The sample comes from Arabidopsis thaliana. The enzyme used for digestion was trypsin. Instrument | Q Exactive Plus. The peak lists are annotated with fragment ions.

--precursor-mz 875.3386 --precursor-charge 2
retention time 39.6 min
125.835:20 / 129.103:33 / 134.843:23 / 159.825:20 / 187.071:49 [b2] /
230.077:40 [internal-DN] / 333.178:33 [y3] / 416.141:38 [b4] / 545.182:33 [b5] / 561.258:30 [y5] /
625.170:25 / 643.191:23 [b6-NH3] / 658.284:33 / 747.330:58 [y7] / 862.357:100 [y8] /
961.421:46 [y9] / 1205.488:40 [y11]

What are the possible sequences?
ADNDEDEVDGENNKDA (confidence 0.99)

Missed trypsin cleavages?
1; cleavage was missed after K14.

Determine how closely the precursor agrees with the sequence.
The deviation from the calculated m/z of 875.3377 is +1.0 ppm.